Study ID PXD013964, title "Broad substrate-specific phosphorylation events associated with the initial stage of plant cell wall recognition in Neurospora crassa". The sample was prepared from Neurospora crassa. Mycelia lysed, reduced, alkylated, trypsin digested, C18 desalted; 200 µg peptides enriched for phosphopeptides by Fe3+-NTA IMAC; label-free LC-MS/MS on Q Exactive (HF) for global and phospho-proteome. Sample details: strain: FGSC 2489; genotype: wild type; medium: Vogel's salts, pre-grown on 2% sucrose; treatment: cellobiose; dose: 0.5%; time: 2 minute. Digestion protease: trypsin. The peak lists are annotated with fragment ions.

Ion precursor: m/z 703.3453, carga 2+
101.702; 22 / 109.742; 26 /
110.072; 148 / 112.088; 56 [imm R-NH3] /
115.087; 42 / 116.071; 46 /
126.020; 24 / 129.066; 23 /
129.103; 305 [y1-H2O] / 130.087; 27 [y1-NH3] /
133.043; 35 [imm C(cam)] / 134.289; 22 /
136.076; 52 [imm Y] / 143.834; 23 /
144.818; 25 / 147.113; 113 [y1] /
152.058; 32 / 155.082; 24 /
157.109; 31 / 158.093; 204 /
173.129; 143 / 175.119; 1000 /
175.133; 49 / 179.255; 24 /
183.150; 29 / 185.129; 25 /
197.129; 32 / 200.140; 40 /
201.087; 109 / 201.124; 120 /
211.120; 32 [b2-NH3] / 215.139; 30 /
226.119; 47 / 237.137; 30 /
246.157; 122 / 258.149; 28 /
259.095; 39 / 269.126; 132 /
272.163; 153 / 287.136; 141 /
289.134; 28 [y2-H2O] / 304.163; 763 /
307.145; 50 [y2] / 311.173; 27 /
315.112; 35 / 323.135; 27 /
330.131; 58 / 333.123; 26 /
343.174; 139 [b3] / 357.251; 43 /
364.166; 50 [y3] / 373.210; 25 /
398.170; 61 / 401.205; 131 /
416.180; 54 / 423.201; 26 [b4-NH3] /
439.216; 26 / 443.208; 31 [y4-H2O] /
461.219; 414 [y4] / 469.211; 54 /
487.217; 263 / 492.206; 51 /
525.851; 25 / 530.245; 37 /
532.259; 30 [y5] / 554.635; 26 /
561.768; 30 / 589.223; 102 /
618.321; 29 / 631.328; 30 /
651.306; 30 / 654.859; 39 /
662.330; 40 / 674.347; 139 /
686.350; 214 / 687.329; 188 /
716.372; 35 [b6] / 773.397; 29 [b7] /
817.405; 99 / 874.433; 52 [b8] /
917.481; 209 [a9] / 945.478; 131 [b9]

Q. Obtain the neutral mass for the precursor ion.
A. Result 1404.676 Da; calc: (m/z − 1.00728) × 2.

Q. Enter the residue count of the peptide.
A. Residues: 13.

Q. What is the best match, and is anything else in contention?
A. ARDPLYGTAPGC(cam)K - very high